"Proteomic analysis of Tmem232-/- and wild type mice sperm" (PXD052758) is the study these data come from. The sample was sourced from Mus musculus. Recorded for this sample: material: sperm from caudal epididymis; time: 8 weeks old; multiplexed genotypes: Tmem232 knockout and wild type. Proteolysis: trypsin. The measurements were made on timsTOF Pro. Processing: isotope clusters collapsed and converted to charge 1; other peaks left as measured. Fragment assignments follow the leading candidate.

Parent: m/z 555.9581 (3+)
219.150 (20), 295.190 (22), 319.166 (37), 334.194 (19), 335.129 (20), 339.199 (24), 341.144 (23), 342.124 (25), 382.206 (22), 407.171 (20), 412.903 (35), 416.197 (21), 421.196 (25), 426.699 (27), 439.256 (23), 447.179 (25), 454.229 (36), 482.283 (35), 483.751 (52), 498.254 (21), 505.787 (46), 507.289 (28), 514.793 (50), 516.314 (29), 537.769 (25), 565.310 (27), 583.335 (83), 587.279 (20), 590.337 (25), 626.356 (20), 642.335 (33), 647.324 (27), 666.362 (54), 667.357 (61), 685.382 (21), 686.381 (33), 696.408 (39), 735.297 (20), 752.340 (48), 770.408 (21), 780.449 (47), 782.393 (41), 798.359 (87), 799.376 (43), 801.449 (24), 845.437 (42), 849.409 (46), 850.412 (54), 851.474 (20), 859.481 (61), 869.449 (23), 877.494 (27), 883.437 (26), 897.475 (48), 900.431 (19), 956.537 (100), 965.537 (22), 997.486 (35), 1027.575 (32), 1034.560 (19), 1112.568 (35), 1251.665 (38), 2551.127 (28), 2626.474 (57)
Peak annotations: 482.28 y4, 583.34 y5, 626.36 y11-NH3(2+), 859.48 y7, 956.54 y8, 1027.58 y9
Proposed peptide: ANDPQIAPYLTHGLR
P(correct): 90%
Modifications: none
Calculated monoisotopic mass: 1664.8635 Da
Precursor mass error: -6.6 ppm
Share of listed intensity explained: 15%
Cleavages seen: 5 of 14
Order not fixed by the main ion series: A1-I6, Y9-L10, H12-R15